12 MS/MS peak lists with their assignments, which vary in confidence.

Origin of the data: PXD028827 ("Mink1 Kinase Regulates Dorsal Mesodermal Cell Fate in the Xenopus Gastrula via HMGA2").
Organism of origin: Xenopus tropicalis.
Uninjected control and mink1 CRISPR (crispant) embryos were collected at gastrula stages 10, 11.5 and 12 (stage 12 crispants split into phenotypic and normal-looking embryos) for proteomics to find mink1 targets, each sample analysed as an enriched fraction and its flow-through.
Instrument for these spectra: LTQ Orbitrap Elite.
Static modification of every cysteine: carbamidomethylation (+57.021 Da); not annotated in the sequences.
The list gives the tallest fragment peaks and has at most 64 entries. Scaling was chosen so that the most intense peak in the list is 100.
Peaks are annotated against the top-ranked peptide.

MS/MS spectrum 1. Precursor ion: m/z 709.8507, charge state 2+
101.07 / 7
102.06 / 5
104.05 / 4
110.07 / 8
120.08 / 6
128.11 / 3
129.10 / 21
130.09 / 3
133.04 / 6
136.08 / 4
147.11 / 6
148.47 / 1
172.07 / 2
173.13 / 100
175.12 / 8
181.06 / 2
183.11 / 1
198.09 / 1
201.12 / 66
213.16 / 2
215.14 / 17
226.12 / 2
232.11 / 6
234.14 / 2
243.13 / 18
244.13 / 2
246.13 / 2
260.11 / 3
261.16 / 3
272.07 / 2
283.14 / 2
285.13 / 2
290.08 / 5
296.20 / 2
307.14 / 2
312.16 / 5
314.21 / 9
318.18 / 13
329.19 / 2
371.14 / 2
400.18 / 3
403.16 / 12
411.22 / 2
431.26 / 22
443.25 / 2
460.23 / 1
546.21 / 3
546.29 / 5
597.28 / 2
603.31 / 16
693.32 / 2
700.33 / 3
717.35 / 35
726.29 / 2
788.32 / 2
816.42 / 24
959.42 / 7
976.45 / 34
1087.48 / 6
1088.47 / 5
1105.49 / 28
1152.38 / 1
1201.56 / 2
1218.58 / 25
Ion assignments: 147.11 (y1), 261.16 (y2), 318.18 (y3), 431.26 (y4), 546.29 (y5), 603.31 (y6), 717.35 (y7), 976.45 (y9), 1105.49 (y10), 1218.58 (y11), 201.12 (b2), 314.21 (b3), 443.25 (b4), 129.10 (y1-18), 130.09 (y1-17), 244.13 (y2-17), 700.33 (y7-17), 1087.48 (y10-18), 1088.47 (y10-17), 1201.56 (y11-17), 183.11 (b2-18), 296.20 (b3-18), 173.13 (a2), 172.07 (int NG), 213.16 (int VL), 215.14 (int LE-28), 232.11 (int CV-28), 243.13 (int LE), 260.11 (int CV), 272.07 (int EC-18), 290.08 (int EC), 400.18 (int NGDL), 403.16 (int LEC), 102.06 (immonium E), 133.04 (immonium C(cam))
Suggested sequence: TVLECVNGDLGNK [99%]
Share of listed intensity explained: 81%; Backbone bonds with an ion: 10 of 12

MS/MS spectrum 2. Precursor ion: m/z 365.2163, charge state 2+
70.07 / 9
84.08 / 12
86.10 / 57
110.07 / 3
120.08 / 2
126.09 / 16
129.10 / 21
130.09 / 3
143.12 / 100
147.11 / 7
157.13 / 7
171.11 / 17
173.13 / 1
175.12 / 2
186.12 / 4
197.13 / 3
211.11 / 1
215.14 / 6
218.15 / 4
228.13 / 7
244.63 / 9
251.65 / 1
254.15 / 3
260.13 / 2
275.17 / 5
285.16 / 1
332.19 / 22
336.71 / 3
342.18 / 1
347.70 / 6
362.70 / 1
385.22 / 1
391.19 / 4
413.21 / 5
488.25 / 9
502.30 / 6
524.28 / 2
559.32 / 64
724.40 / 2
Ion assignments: 147.11 (y1), 218.15 (y2), 275.17 (y3), 332.19 (y4), 502.30 (y5), 251.65 (y5^2+), 559.32 (y6), 171.11 (b1), 228.13 (b2), 129.10 (y1-18), 130.09 (y1-17), 211.11 (b2-17), 143.12 (a1), 285.16 (int GK[Acetyl]G), 342.18 (int GK[Acetyl]GG), 84.08 (immonium K-17), 126.09 (immonium K(ac)-17)
Suggested sequence: [Acetyl]-KGK[Acetyl]GGAK [50%]; or K[Acetyl]GK[Acetyl]GGAK [45%]
The site of the modification is ambiguous.

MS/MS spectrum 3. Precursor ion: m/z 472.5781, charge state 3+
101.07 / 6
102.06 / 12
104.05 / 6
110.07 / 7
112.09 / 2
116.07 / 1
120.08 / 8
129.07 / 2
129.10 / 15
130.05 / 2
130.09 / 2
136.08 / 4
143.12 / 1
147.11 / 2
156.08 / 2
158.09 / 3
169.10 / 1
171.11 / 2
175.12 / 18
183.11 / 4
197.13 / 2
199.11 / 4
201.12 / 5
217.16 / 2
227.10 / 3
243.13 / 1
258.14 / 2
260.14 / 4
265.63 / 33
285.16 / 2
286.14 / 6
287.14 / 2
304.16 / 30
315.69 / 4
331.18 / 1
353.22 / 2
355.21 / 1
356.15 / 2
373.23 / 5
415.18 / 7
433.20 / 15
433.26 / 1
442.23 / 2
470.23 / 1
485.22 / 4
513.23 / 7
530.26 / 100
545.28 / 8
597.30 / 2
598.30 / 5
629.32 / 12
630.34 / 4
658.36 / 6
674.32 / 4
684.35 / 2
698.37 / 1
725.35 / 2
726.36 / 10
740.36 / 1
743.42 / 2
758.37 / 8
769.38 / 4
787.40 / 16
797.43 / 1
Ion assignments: 175.12 (y1), 304.16 (y2), 433.20 (y3), 530.26 (y4), 265.63 (y4^2+), 629.32 (y5), 758.37 (y6), 260.14 (b2), 373.23 (b3), 545.28 (b5), 658.36 (b6), 787.40 (b7), 158.09 (y1-17), 287.14 (y2-17), 513.23 (y4-17), 740.36 (y6-18), 355.21 (b3-18), 769.38 (b7-18), 143.12 (int GI-28), 171.11 (int GI), 197.13 (int VP), 199.11 (int PE-28), 227.10 (int PE), 243.13 (int IE), 286.14 (int IN[Deamidated]G), 356.15 (int PEE), 415.18 (int N[Deamidated]GIE), 102.06 (immonium E), 104.05 (immonium M), 112.09 (immonium R-17), 630.34 (y5 M+1)
Suggested sequence: MKIN[Deamidated]GIEVPEER [99%]
Share of listed intensity explained: 75%; Backbone bonds with an ion: 9 of 11

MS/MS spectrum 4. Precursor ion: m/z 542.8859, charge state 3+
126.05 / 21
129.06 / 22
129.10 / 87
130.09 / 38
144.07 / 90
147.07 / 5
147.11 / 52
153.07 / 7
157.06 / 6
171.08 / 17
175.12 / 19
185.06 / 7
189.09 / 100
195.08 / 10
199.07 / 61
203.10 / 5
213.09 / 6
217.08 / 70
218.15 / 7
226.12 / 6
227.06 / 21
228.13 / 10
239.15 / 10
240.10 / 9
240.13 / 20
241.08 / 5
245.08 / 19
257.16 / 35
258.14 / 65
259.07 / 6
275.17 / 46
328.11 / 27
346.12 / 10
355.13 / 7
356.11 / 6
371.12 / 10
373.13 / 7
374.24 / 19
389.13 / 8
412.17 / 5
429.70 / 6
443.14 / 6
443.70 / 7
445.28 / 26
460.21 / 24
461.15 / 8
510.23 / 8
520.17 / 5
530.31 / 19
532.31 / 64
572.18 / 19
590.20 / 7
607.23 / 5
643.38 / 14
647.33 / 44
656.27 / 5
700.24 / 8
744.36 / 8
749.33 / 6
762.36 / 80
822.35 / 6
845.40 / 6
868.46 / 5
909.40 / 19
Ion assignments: 147.11 (y1), 275.17 (y2), 374.24 (y3), 445.28 (y4), 532.31 (y5), 647.33 (y6), 762.36 (y7), 909.40 (y8), 217.08 (b2), 346.12 (b3), 461.15 (b4), 590.20 (b5), 129.10 (y1-18), 130.09 (y1-17), 257.16 (y2-18), 258.14 (y2-17), 845.40 (y8-64), 510.23 (y9-18^2+), 199.07 (b2-18), 328.11 (b3-18), 443.14 (b4-18), 572.18 (b5-18), 700.24 (b6-18), 189.09 (a2), 227.06 (int ED-18), 228.13 (int VQ), 245.08 (int ED), 355.13 (int DEQ-18), 373.13 (int DEQ), 389.13 (int DDSA), 520.17 (int DEQM[Oxidation])
Suggested sequence: DTEDEQM[Oxidation]DDSAVQK [99%]
Share of listed intensity explained: 71%; Backbone bonds with an ion: 12 of 13

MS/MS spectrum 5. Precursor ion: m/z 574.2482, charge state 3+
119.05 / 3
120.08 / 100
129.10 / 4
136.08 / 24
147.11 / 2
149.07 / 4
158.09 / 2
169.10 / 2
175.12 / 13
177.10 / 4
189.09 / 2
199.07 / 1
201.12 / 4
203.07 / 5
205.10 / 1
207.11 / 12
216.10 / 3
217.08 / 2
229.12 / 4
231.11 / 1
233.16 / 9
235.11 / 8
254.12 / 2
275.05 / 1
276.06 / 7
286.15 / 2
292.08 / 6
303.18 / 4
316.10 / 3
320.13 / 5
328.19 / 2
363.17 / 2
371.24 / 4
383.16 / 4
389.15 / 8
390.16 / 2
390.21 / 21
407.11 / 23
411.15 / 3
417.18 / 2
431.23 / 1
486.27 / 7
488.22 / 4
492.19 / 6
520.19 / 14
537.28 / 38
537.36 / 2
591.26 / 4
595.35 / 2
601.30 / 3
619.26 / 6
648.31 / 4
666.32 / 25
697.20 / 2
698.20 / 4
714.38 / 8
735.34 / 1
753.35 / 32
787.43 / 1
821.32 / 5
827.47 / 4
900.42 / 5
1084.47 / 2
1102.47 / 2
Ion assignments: 175.12 (y1), 303.18 (y2), 390.21 (y3), 537.28 (y4), 666.32 (y5), 753.35 (y6), 900.42 (y7), 1102.47 (y9), 292.08 (b2), 407.11 (b3), 520.19 (b4), 619.26 (b5), 821.32 (b7), 158.09 (y1-17), 286.15 (y2-17), 648.31 (y5-18), 735.34 (y6-18), 1084.47 (y9-18), 492.19 (a4), 591.26 (a5), 189.09 (int SE-28), 199.07 (int SE-18), 201.12 (int DL-28), 203.07 (int SD), 207.11 (int FS-28), 216.10 (int SQ), 217.08 (int SE), 229.12 (int DL), 235.11 (int FS), 276.06 (int CD), 328.19 (int DLV), 363.17 (int FSQ), 389.15 (int CDL), 488.22 (int CDLV), 120.08 (immonium F)
Suggested sequence: MCDLVSDFSEFSQR [99%]
Share of listed intensity explained: 77%; Backbone bonds with an ion: 11 of 13

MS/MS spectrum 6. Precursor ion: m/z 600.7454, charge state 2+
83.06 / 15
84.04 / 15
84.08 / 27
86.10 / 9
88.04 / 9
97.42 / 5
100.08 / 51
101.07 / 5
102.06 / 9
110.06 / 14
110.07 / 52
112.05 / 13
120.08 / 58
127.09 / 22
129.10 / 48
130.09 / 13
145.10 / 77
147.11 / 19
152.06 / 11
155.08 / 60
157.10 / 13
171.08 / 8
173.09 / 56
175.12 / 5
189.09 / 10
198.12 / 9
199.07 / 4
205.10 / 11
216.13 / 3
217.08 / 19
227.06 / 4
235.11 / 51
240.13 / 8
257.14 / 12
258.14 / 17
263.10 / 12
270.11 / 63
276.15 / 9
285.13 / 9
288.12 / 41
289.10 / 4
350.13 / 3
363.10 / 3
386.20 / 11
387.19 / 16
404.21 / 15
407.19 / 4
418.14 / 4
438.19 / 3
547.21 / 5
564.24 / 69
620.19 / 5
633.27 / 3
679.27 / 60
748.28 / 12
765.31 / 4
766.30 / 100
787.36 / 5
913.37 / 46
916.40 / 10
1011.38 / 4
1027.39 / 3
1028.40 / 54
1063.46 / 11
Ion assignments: 147.11 (y1), 276.15 (y2), 404.21 (y3), 564.24 (y4), 679.27 (y5), 766.30 (y6), 913.37 (y7), 1028.40 (y8), 173.09 (b2), 288.12 (b3), 129.10 (y1-18), 130.09 (y1-17), 258.14 (y2-18), 386.20 (y3-18), 387.19 (y3-17), 547.21 (y4-17), 1011.38 (y8-17), 155.08 (b2-18), 270.11 (b3-18), 145.10 (a2), 189.09 (int TD-28), 199.07 (int TD-18), 217.08 (int TD), 235.11 (int FS), 263.10 (int DF), 289.10 (int CQ), 350.13 (int DFS), 363.10 (int SN[Deamidated]C), 418.14 (int CQE), 84.04 (immonium E-18), 84.08 (immonium K-17), 88.04 (immonium D), 101.07 (immonium Q), 102.06 (immonium E), 120.08 (immonium F)
Suggested sequence: ATDFSN[Deamidated]CQEK [99%]
Share of listed intensity explained: 75%; Backbone bonds with an ion: 8 of 9

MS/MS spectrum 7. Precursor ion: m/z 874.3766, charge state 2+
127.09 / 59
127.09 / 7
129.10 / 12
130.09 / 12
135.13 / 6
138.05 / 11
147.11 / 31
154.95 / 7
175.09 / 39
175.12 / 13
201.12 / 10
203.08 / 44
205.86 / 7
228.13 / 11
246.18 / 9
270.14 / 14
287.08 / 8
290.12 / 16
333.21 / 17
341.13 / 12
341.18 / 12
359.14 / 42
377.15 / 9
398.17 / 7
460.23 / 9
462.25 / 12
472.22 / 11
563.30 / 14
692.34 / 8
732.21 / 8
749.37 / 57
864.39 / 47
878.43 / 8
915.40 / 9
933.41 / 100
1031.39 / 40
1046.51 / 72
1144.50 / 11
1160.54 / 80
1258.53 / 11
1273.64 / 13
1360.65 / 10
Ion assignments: 147.11 (y1), 246.18 (y2), 333.21 (y3), 563.30 (y5), 692.34 (y6), 749.37 (y7), 864.39 (y8), 1031.39 (y9), 1258.53 (y11), 203.08 (b2), 290.12 (b3), 377.15 (b4), 129.10 (y1-18), 130.09 (y1-17), 933.41 (y9-98), 1046.51 (y10-98), 1160.54 (y11-98), 1273.64 (y12-98), 1360.65 (y13-98), 359.14 (b4-18), 472.22 (b5-18), 175.09 (a2), 201.12 (int SL), 228.13 (int LN)
Suggested sequence: AMSSLNLS[Phospho]N[Deamidated]GETESVK [99%]
Share of listed intensity explained: 77%; Backbone bonds with an ion: 12 of 15

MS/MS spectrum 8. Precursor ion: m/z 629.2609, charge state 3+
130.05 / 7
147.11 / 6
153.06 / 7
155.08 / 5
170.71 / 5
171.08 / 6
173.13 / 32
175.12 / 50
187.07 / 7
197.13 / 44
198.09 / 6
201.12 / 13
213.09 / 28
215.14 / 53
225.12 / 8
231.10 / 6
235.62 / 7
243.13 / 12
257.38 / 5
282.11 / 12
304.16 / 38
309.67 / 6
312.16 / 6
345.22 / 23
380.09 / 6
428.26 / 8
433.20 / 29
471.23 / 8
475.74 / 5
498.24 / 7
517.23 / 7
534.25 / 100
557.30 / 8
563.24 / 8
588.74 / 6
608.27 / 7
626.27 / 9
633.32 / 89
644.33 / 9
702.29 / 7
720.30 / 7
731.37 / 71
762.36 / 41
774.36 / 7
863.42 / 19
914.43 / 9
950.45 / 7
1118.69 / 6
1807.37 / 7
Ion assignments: 175.12 (y1), 304.16 (y2), 433.20 (y3), 534.25 (y4), 633.32 (y5), 762.36 (y6), 863.42 (y7), 950.45 (y8), 475.74 (y8^2+), 243.13 (b2), 517.23 (y4-17), 720.30 (y12-18^2+), 225.12 (b2-18), 626.27 (b6-98), 215.14 (a2), 173.13 (int VT-28), 187.07 (int AN[Deamidated]), 201.12 (int VT), 213.09 (int PD), 231.10 (int TE), 380.09 (int S[Phospho]PD)
Suggested sequence: EIAN[Deamidated]QS[Phospho]PDSTEVTEER [60%]; or EIANQ[Deamidated]S[Phospho]PDSTEVTEER [35%]
The site of the modification is ambiguous.

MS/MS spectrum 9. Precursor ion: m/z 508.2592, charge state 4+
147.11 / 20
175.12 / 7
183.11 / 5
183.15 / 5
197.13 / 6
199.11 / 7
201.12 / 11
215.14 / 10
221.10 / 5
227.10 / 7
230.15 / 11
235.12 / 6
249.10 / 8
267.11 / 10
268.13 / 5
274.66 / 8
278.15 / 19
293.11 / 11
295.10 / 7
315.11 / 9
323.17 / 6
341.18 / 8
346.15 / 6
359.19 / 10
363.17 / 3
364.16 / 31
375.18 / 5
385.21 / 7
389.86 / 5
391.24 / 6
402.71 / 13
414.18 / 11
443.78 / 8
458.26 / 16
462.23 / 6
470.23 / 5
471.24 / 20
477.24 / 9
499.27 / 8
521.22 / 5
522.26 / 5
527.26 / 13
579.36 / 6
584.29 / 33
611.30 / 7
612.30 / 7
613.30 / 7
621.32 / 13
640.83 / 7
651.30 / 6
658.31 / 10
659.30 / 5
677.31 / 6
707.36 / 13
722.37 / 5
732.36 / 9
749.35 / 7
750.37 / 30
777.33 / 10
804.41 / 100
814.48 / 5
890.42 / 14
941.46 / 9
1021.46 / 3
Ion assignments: 147.11 (y1), 278.15 (y2), 391.24 (y3), 707.36 (y6), 804.41 (y7), 402.71 (y7^2+), 941.46 (y8), 471.24 (y8^2+), 584.29 (y10^2+), 389.86 (y10^3+), 640.83 (y11^2+), 230.15 (b2), 359.19 (b3), 458.26 (b4), 621.32 (b5), 750.37 (b6), 341.18 (b3-18), 732.36 (b6-18), 722.37 (a6), 199.11 (int PE-28), 227.10 (int PE), 235.12 (int HP), 249.10 (int EH-18), 267.11 (int EH), 293.11 (int YE), 315.11 (int PGC), 346.15 (int PEH-18), 364.16 (int PEH), 414.18 (int PGCV), 477.24 (int LPEH), 521.22 (int EVYE), 527.26 (int PGCVL), 658.31 (int PGCVLM), 659.30 (int PGCVLM M+1)
Suggested sequence: TKEVYELPEHPGCVLMK [99%]
Share of listed intensity explained: 71%; Backbone bonds with an ion: 12 of 16

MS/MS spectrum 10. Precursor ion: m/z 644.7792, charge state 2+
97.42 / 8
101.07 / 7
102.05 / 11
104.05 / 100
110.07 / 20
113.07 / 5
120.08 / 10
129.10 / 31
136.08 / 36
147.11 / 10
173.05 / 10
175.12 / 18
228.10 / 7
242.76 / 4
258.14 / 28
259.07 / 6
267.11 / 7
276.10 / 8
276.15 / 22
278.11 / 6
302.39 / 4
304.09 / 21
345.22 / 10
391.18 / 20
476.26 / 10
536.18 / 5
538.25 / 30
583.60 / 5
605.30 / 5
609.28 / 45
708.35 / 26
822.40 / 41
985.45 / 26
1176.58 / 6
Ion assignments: 147.11 (y1), 276.15 (y2), 391.18 (y3), 538.25 (y4), 609.28 (y5), 708.35 (y6), 822.40 (y7), 985.45 (y8), 173.05 (b2), 304.09 (b3), 129.10 (y1-18), 258.14 (y2-18), 276.10 (a3), 278.11 (int YN), 102.05 (immonium E), 104.05 (immonium M), 120.08 (immonium F), 136.08 (immonium Y)
Suggested sequence: N[Deamidated]GMYNVAFDEK [99%]
Share of listed intensity explained: 79%; Backbone bonds with an ion: 9 of 10

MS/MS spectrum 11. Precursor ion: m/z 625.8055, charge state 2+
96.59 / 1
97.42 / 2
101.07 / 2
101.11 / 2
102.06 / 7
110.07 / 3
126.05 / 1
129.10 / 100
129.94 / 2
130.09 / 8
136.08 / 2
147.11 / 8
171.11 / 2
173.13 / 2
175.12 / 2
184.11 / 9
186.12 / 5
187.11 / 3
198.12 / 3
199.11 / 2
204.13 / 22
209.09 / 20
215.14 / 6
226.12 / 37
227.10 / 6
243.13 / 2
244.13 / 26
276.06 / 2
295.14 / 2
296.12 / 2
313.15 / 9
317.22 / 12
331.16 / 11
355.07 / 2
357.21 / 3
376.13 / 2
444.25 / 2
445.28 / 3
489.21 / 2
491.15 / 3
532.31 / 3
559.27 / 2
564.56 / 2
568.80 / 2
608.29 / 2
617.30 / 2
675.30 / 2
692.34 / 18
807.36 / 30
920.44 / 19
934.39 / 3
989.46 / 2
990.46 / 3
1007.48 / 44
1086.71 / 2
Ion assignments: 147.11 (y1), 204.13 (y2), 317.22 (y3), 445.28 (y4), 532.31 (y5), 692.34 (y6), 807.36 (y7), 920.44 (y8), 1007.48 (y9), 244.13 (b2), 331.16 (b3), 444.25 (b4), 559.27 (b5), 934.39 (b8), 129.10 (y1-18), 130.09 (y1-17), 186.12 (y2-18), 187.11 (y2-17), 989.46 (y9-18), 990.46 (y9-17), 226.12 (b2-18), 227.10 (b2-17), 313.15 (b3-18), 617.30 (prec-17^2+), 171.11 (int LG), 276.06 (int DC), 376.13 (int CSQ), 489.21 (int CSQL), 491.15 (int DCSQ), 101.07 (immonium Q), 101.11 (immonium K)
Suggested sequence: DKSIDCSQLGK [99%]
Share of listed intensity explained: 83%; Backbone bonds with an ion: 9 of 10

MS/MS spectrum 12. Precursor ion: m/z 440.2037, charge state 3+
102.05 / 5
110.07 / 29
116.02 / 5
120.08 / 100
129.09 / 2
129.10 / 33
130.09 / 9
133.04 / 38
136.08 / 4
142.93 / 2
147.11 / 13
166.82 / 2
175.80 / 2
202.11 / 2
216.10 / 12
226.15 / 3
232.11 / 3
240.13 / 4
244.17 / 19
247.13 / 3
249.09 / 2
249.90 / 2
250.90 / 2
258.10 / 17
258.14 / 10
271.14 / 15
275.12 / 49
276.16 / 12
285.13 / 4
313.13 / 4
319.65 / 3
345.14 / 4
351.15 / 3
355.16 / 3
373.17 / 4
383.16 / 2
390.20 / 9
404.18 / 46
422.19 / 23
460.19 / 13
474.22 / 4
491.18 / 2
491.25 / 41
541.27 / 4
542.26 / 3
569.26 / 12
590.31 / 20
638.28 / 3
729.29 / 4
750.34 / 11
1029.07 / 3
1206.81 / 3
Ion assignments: 147.11 (y1), 276.16 (y2), 390.20 (y3), 491.25 (y4), 590.31 (y5), 750.34 (y6), 275.12 (b2), 422.19 (b3), 569.26 (b4), 285.13 (b4^2+), 729.29 (b5), 129.10 (y1-18), 130.09 (y1-17), 258.14 (y2-18), 373.17 (y3-17), 474.22 (y4-17), 404.18 (b3-18), 247.13 (a2), 541.27 (a4), 216.10 (int TN), 345.14 (int TNE), 102.05 (immonium E), 110.07 (immonium H), 120.08 (immonium F), 133.04 (immonium C(cam)), 542.26 (a4 M+1)
Suggested sequence: HHFFCVTNEK [99%]
Share of listed intensity explained: 80%; Backbone bonds with an ion: 8 of 9